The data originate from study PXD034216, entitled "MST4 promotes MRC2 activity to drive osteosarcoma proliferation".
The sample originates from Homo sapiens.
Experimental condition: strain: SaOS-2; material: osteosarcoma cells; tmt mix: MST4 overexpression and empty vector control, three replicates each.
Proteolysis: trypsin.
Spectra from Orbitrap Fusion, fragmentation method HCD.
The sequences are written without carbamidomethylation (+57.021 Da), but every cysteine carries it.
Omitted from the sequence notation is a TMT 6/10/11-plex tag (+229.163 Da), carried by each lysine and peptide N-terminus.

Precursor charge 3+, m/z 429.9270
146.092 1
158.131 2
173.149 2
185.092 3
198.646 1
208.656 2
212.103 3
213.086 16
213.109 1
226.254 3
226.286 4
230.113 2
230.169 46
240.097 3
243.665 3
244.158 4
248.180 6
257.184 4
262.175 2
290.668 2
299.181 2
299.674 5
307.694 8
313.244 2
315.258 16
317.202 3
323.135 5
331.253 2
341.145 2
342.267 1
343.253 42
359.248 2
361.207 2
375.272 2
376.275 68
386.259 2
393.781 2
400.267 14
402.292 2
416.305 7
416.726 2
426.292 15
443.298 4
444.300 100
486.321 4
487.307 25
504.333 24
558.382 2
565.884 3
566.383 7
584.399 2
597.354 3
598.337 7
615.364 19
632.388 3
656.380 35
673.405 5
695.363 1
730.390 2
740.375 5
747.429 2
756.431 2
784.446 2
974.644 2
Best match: ITPDQQK
Assignment confidence: very high, 99%
Modified residues: only the fixed ones
Formula: C51[13C]8H100N12[15N]2O17
Monoisotopic mass: 1286.7600 Da
Explained intensity: 76%
Bonds covered: 5 of 6
Neutral mass: 1286.759 Da
Fragment ions:
376.275 → y1
504.333 → y2
632.388 → y3
343.253 → b1
444.300 → b2
656.380 → b4
359.248 → y1-NH3
486.321 → y2-H2O
487.307 → y2-NH3
244.158 → y2-NH3++
615.364 → y3-NH3
730.390 → y4-NH3
426.292 → b2-H2O
315.258 → a1
416.305 → a2
185.092 → internal PD-CO
213.086 → internal PD
341.145 → internal PDQ
230.169 → tag ion